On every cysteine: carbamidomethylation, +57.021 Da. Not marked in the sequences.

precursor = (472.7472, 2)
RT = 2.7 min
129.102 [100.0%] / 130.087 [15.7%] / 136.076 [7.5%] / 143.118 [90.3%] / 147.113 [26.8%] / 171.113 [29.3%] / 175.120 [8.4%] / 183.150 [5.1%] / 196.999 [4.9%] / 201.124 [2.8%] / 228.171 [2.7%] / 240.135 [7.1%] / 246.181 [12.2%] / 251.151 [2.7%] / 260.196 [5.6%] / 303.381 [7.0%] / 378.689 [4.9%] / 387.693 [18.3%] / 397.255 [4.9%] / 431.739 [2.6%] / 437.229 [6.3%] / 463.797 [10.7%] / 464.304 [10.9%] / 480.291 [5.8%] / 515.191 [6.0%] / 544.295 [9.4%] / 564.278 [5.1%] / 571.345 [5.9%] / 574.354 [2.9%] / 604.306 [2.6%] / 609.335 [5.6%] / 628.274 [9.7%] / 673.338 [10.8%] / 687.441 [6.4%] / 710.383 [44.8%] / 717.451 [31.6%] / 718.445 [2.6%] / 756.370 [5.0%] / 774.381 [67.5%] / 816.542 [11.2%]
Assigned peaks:
| m/z | ion |
|---|---|
| 147.113 | y1 |
| 260.196 | y2 |
| 397.255 | y3 |
| 544.295 | y4 |
| 673.338 | y5 |
| 774.381 | y6 |
| 387.693 | y6(2+) |
| 437.229 | y7(2+) |
| 171.113 | b2 |
| 129.102 | y1-18 |
| 130.087 | y1-17 |
| 480.291 | y4-64 |
| 609.335 | y5-64 |
| 710.383 | y6-64 |
| 756.370 | y6-18 |
| 378.689 | y6-18(2+) |
| 143.118 | a2 |
| 201.124 | internal-VT |
| 251.151 | internal-HL |
| 515.191 | internal-TEM[Oxidation]H |
Plausible peptides:
1) AVTEM[Oxidation]HLK (confident)
PTMs: oxidation on M5
Theoretical neutral mass: 943.4797 Da
Precursor error: +0.2 ppm
Explained intensity: 75%
Bonds covered: 7 of 7
Observed mass: 943.480 Da
Residues the ladder does not order: none

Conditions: Protease: trypsin. The peptide ions were fragmented by HCD.